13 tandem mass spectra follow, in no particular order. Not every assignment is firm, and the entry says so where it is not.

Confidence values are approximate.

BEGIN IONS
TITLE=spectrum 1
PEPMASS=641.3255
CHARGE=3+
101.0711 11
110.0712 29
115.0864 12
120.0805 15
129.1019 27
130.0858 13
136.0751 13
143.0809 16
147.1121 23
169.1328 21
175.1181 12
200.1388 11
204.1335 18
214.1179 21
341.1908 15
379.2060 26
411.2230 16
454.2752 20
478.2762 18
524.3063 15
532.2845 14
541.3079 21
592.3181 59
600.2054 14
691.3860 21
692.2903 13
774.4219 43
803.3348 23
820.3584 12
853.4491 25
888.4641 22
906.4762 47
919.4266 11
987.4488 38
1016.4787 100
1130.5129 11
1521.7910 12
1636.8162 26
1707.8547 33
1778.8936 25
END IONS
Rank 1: HLQVNVTNPVQC[Trioxidation]SLHGK
Reliability: 90%
Chemical formula: C80H132N26O27S
Calculated mass: 1920.9476 Da
Precursor mass error: +3.7 ppm
Backbone bonds with an ion: 13 of 16
Residues the ladder does not order: H1-Q3, Q11-C12
Identified fragments:
  101.0711 Imm-Q
  110.0712 Imm-H
  129.1019 y1-H2O
  130.0858 y1-NH3
  147.1121 y1
  204.1335 y2
  214.1179 int(VN)
  341.1908 y3
  379.2060 b3
  454.2752 y4
  478.2762 b4
  541.3079 y5
  592.3181 b5
  691.3860 b6
  774.4219 b7-H2O
  803.3348 y7-NH3
  820.3584 y7
  888.4641 b8-H2O
  906.4762 b8
  919.4266 y8
  1016.4787 y9
  1130.5129 y10

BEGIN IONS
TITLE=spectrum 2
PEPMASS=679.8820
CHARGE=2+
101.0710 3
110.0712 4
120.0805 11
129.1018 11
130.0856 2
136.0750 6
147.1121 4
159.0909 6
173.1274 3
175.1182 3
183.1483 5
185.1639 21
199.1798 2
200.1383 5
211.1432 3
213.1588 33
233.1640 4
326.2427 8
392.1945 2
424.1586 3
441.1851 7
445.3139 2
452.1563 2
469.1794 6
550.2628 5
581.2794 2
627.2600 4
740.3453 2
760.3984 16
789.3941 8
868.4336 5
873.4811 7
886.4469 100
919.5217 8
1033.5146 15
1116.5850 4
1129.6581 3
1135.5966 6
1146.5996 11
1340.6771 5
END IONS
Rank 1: VILFPPSSEELK
Reliability: 90%
Chemical formula: C64H103N13O19
Calculated mass: 1357.7493 Da
Precursor mass error: +0.1 ppm
Backbone bonds with an ion: 5 of 11
Residues the ladder does not order: V1-I2, P6-L11
Identified fragments:
  120.0805 Imm-F
  129.1018 y1-H2O
  130.0856 y1-NH3
  147.1121 y1
  185.1639 a2
  213.1588 b2
  326.2427 b3
  627.2600 int(PPSSEE)
  789.3941 y7
  868.4336 y8-H2O
  886.4469 y8
  1033.5146 y9
  1146.5996 y10

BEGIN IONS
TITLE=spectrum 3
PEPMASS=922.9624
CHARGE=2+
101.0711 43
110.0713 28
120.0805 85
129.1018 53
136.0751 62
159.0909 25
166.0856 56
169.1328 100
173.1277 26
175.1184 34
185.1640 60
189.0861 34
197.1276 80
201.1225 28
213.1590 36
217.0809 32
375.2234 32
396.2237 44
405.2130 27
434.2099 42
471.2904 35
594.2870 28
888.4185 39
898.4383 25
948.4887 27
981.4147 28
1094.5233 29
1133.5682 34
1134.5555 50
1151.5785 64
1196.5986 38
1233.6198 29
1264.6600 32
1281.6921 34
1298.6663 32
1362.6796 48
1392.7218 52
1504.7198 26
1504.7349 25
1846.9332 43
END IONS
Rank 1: SEPVAQVFVHGESLQAF
Reliability: 90%
Chemical formula: C84H125N21O26
Calculated mass: 1843.9105 Da
Precursor mass error: -0.1 ppm
Backbone bonds with an ion: 6 of 16
Residues the ladder does not order: S1-E2, P3-Q6, F8-V9, H10-G11, E12-A16
Identified fragments:
  101.0711 Imm-Q
  110.0713 Imm-H
  120.0805 Imm-F
  166.0856 y1
  189.0861 a2
  217.0809 b2
  396.2237 int(PVAQ)
  594.2870 b6-H2O
  888.4185 y8
  1133.5682 b11-H2O
  1134.5555 y10
  1151.5785 b11
  1233.6198 y11

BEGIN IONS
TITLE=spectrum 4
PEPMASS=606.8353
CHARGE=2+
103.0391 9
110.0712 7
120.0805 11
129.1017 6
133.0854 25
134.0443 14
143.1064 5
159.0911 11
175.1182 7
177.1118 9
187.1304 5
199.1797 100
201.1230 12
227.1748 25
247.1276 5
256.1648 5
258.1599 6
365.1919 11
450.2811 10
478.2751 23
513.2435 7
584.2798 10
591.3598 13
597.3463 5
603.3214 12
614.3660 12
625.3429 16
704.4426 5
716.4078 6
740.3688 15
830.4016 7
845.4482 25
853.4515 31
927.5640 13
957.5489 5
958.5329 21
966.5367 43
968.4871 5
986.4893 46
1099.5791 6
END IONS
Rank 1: LLGVAHLFDLD
Reliability: 99%
Chemical formula: C57H89N13O16
Calculated mass: 1211.6550 Da
Precursor mass error: +0.8 ppm
Backbone bonds with an ion: 7 of 10
Residues the ladder does not order: G3-V4, A5-H6, F8-D9
Identified fragments:
  110.0712 Imm-H
  120.0805 Imm-F
  134.0443 y1
  199.1797 a2
  227.1748 b2
  247.1276 y2
  365.1919 int(GVAH)
  513.2435 int(HLFD)
  591.3598 b6
  704.4426 b7
  830.4016 y7
  966.5367 b9
  968.4871 y9-H2O
  986.4893 y9
  1099.5791 y10

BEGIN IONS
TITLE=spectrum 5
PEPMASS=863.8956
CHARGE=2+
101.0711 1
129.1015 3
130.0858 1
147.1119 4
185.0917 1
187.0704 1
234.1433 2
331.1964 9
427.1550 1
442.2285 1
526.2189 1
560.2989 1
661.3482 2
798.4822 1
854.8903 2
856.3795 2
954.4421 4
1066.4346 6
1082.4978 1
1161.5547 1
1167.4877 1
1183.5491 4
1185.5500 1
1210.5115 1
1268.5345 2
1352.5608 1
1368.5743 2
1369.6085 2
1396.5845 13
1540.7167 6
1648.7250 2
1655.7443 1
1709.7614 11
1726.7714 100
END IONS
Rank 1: ADGNSVTQGVDTTQPSK, carrying a sodium ion in place of a proton (+21.982 Da) at an undetermined site
Reliability: 90%
Identified fragments:
  101.0711 Imm-Q
  129.1015 y1-H2O
  130.0858 y1-NH3
  147.1119 y1
  187.0704 b2
  234.1433 y2
  331.1964 y3
  427.1550 b5-H2O
  442.2285 y4-NH3
  526.2189 b6-H2O
  560.2989 y5
  661.3482 y6
  854.8903 prec-H2O 2+
  954.4421 y9
  1066.4346 b11
  1082.4978 y10
  1167.4877 b12
  1183.5491 y11
  1268.5345 b13
  1396.5845 b14
  1540.7167 y15
  1655.7443 y16
  1726.7714 prec

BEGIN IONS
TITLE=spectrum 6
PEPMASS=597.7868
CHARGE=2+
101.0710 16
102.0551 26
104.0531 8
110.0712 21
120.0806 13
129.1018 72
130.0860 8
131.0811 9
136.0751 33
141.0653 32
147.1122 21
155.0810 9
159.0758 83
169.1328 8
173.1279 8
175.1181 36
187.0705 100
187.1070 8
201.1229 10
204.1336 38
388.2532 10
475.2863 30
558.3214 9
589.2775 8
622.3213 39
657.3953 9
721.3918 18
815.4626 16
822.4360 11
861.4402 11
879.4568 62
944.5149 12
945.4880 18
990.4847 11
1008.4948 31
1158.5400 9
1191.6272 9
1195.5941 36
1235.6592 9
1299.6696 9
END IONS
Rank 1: GEEGTVM[Oxidation]SLAGK
Reliability: 99%
Chemical formula: C48H83N13O20S
Calculated mass: 1193.5598 Da
Precursor mass error: -0.6 ppm
Backbone bonds with an ion: 9 of 11
Residues the ladder does not order: G1-E2, L9-A10
Identified fragments:
  102.0551 Imm-E
  104.0531 Imm-M
  129.1018 y1-H2O
  130.0860 y1-NH3
  147.1122 y1
  159.0758 a2
  173.1279 int(TV-CO)
  187.0705 b2
  187.1070 y2-NH3
  201.1229 int(TV)
  204.1336 y2
  388.2532 y4
  475.2863 y5
  558.3214 y6-CH4SO
  589.2775 prec-NH3 2+
  622.3213 y6
  657.3953 y7-CH4SO
  721.3918 y7
  815.4626 y9-CH4SO
  822.4360 y8
  861.4402 y9-H2O
  879.4568 y9
  990.4847 y10-H2O
  1008.4948 y10

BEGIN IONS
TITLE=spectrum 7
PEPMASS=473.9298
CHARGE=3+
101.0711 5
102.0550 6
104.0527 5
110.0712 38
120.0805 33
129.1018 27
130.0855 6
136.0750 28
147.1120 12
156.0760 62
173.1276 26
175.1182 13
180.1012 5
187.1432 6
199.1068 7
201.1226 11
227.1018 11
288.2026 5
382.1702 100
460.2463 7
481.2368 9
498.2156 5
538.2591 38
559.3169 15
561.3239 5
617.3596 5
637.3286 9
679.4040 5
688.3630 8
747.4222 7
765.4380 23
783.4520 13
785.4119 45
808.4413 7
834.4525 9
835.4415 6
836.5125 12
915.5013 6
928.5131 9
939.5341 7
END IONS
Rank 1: KHVLFGTVGVPEH
Reliability: 90%
Chemical formula: C66H102N18O17
Calculated mass: 1418.7670 Da
Precursor mass error: +0.4 ppm
Backbone bonds with an ion: 5 of 12
Residues the ladder does not order: K1-T7, P11-E12
Identified fragments:
  102.0550 Imm-E
  110.0712 Imm-H
  120.0805 Imm-F
  156.0760 y1
  173.1276 int(TV-CO)
  199.1068 int(PE-CO)
  201.1226 int(TV)
  227.1018 int(PE)
  382.1702 y3
  481.2368 y4
  538.2591 y5
  637.3286 y6
  765.4380 b7-H2O
  783.4520 b7
  939.5341 b9

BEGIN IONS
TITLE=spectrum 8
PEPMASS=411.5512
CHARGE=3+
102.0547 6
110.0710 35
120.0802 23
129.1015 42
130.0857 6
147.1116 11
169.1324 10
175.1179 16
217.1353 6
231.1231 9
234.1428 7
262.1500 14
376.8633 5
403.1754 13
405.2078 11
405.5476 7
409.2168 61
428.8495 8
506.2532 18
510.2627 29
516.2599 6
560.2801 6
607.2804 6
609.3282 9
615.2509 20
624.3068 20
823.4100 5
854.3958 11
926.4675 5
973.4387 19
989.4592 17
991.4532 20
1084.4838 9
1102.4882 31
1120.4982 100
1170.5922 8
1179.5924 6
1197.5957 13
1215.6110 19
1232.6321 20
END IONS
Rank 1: LKHTENTFSR
Reliability: 99%
Chemical formula: C53H85N17O17
Calculated mass: 1231.6309 Da
Precursor mass error: +0.7 ppm
Backbone bonds with an ion: 8 of 9
Residues the ladder does not order: T4-E5
Identified fragments:
  102.0547 Imm-E
  110.0710 Imm-H
  120.0802 Imm-F
  175.1179 y1
  262.1500 y2
  405.5476 prec-H2O 3+
  409.2168 y3
  510.2627 y4
  560.2801 y9 2+
  607.2804 y5-NH3
  609.3282 b5
  624.3068 y5
  854.3958 y7
  973.4387 y8-H2O
  991.4532 y8
  1232.6321 prec

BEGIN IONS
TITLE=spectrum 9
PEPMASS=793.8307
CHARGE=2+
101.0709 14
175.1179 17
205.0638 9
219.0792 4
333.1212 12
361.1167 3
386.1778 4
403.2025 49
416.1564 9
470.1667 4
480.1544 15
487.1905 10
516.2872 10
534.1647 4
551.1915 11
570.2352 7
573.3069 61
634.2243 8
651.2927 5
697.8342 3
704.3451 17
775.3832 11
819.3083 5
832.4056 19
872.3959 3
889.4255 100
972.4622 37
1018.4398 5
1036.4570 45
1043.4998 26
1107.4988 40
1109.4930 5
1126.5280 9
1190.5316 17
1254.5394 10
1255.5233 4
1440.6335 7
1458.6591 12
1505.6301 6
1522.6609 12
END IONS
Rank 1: MGQM[Dioxidation]AM[Oxidation]GGAMGINNR
Reliability: 80%
Close rivals: M[Dioxidation]GQMAM[Oxidation]GGAMGINNR [10%]
Localization is not certain.
Identified fragments (best match):
  101.0709 Imm-Q
  175.1179 y1
  205.0638 int(M[Oxidation]G)
  219.0792 int(AM[Oxidation])
  333.1212 int(AM[Oxidation]GG)
  386.1778 y3-NH3
  403.2025 y3
  480.1544 b4
  516.2872 y4
  534.1647 b5-NH3
  551.1915 b5
  573.3069 y5
  634.2243 b6-CH4SO
  704.3451 y6
  775.3832 y7
  819.3083 b9-CH4SO
  832.4056 y8
  872.3959 y9-NH3
  889.4255 y9
  972.4622 y10-CH4SO
  1036.4570 y10
  1043.4998 y11-CH4SO
  1107.4988 y11

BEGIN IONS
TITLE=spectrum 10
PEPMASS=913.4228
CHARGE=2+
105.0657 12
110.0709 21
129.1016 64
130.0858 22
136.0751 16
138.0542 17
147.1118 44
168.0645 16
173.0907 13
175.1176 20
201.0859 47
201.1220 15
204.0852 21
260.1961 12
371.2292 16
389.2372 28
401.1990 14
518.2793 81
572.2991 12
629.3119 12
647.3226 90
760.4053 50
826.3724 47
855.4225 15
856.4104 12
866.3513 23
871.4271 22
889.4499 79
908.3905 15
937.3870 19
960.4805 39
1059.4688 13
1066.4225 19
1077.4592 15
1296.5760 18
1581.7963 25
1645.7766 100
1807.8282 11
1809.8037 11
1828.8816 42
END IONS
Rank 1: AELSEGKC[Trioxidation]AELEEELK
Reliability: 85%
Chemical formula: C74H124N18O33S
Calculated mass: 1824.8299 Da
Precursor mass error: +0.6 ppm
Backbone bonds with an ion: 11 of 15
Residues the ladder does not order: A1-E2, L3-S4, G6-C8
Identified fragments:
  129.1016 y1-H2O
  130.0858 y1-NH3
  147.1118 y1
  173.0907 a2
  201.0859 b2
  201.1220 int(LS)
  260.1961 y2
  371.2292 y3-H2O
  389.2372 y3
  401.1990 b4
  518.2793 y4
  629.3119 y5-H2O
  647.3226 y5
  760.4053 y6
  866.3513 b8
  871.4271 y7-H2O
  889.4499 y7
  937.3870 b9
  960.4805 y8
  1066.4225 b10
  1296.5760 y11

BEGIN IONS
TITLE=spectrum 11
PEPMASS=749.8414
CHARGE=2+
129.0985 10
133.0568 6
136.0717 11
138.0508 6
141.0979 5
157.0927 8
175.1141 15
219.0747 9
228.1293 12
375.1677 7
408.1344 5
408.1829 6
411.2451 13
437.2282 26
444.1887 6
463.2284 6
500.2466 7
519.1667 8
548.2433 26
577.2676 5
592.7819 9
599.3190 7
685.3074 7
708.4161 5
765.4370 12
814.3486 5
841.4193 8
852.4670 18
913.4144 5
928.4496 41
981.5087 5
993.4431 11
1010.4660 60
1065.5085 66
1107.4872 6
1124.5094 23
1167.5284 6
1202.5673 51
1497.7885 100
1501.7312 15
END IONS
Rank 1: GVAM[Oxidation]NPVEHPFGGGN
Reliability: 90%
Chemical formula: C64H95N19O21S
Calculated mass: 1497.6671 Da
Precursor mass error: +0.8 ppm
Backbone bonds with an ion: 6 of 14
Residues the ladder does not order: G1-M4, P10-N15
Identified fragments:
  375.1677 b4
  463.2284 int(PVEH)
  548.2433 y6
  685.3074 y7
  814.3486 y8
  913.4144 y9
  993.4431 y10-NH3
  1010.4660 y10
  1107.4872 y11-NH3
  1124.5094 y11

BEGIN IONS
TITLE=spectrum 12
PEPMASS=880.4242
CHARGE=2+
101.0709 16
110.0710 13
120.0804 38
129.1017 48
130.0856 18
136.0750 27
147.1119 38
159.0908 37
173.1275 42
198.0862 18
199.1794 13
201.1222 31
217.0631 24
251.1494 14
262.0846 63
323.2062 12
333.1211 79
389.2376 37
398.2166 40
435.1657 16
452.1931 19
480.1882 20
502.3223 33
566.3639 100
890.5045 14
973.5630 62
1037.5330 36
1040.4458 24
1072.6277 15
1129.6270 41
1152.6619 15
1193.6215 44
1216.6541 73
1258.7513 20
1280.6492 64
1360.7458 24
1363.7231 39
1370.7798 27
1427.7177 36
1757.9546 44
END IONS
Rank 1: M[Oxidation]NAFSGVMM[Dioxidation]LQLLEK
Reliability: 55%
Close rivals: M[Oxidation]NAFSGVM[Dioxidation]MLQLLEK [30%]
Localization is not certain.
Identified fragments (best match):
  101.0709 Imm-Q
  120.0804 Imm-F
  129.1017 y1-H2O
  130.0856 y1-NH3
  147.1119 y1
  198.0862 b2-CH4SO
  262.0846 b2
  333.1211 b3
  389.2376 y3
  452.1931 a4
  480.1882 b4
  502.3223 y4
  1037.5330 y8
  1193.6215 y10
  1280.6492 y11
  1427.7177 y12

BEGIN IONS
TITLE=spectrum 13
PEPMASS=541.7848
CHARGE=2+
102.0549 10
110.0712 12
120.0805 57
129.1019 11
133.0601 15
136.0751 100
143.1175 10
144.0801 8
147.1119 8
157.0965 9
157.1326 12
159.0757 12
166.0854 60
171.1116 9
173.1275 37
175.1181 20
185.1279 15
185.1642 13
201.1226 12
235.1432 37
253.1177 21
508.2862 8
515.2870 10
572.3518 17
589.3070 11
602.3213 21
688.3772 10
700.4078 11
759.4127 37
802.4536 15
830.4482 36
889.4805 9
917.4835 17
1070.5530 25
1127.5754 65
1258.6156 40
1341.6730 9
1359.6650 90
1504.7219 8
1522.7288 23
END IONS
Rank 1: SRPFTVAASF
Reliability: 99%
Chemical formula: C50H75N13O14
Calculated mass: 1081.5556 Da
Precursor mass error: -0.6 ppm
Backbone bonds with an ion: 5 of 9
Residues the ladder does not order: S1-T5
Identified fragments:
  120.0805 Imm-F
  166.0854 y1
  253.1177 y2
  589.3070 b5
  688.3772 b6
  759.4127 b7
  802.4536 a8
  830.4482 b8
  889.4805 a9
  917.4835 b9

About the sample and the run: The sample under study is from Homo sapiens. The peptides come from proteins digested with trypsin. Data were collected on Q Exactive. Note that fragments of known charge are reported as if singly charged.